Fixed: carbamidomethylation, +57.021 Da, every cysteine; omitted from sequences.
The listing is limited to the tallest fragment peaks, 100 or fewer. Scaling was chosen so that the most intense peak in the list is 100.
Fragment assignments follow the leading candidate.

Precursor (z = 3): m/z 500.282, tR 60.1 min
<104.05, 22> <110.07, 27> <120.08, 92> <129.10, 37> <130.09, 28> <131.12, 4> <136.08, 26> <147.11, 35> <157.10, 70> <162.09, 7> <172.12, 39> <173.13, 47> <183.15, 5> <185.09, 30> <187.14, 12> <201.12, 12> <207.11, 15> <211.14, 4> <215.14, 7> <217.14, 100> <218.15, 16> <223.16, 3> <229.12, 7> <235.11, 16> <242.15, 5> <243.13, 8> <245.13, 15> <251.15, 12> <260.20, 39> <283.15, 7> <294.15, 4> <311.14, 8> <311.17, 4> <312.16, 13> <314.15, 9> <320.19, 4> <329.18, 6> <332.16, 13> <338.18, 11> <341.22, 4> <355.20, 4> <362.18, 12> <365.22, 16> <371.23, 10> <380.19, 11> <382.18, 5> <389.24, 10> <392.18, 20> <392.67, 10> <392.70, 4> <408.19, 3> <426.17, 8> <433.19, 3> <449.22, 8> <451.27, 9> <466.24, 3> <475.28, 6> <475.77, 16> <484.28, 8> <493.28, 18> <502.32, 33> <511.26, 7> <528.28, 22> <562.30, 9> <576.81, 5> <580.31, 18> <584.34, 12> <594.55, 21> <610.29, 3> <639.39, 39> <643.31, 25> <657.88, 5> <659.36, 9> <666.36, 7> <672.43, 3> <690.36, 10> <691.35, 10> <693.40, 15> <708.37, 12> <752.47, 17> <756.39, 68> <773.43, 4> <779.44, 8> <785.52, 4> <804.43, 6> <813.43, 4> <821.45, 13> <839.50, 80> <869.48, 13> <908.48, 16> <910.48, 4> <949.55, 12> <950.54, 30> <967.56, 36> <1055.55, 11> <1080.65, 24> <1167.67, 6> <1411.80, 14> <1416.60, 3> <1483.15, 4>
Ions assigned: 147.11 y(1) +K | 260.20 y(2) +L | 389.24 y(3) +E | 502.32 y(4) +L | 639.39 y(5) +H | 320.19 y(5)^2+ | 752.47 y(6) +L | 839.50 y(7) +S | 967.56 y(8) +Q | 484.28 y(8)^2+ | 1080.65 y(9) +L | 1167.67 y(10) +S | 584.34 y(10)^2+ | 657.88 y(11)^2+ +F | 1411.80 y(12) +P | 185.09 b(2) +SP | 332.16 b(3) +F | 129.10 y(1)-18 | 130.09 y(1)-17 | 371.23 y(3)-18 | 949.55 y(8)-18 | 950.54 y(8)-17 | 475.28 y(8)-18^2+ | 475.77 y(8)-17^2+ | 314.15 b(3)-18 | 643.31 b(6)-17 | 157.10 a(2) | 173.13 internal SL-28 | 201.12 internal SL | 207.11 internal FS-28 | 215.14 internal LE-28 | 223.16 internal LH-28 | 235.11 internal FS | 242.15 internal LQ | 243.13 internal LE | 245.13 internal PF | 251.15 internal LH | 311.17 internal SLQ-18 | 329.18 internal SLQ | 338.18 internal SLH | 362.18 internal HLE-18 | 380.19 internal HLE | 451.27 internal SLHL | 466.24 internal QSLH | 493.28 internal LHLE | 110.07 imm(H) | 120.08 imm(F)
Peptide: SPFSLQSLHLELK
Chance of being right: 99%
PTMs: none
Monoisotopic mass: 1497.8191 Da
Bonds covered: 12 of 12
From protein: Uncharacterized protein (FUT82_13770, A0A0B7GQJ2)
Precursor neutral mass: 1497.824 Da
Residues whose order the peaks leave open: none

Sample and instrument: Recorded for this sample: organism: Treponema phagedenis; material: cell pellet. The proteins were cleaved with trypsin. The instrument in this experiment was Q Exactive.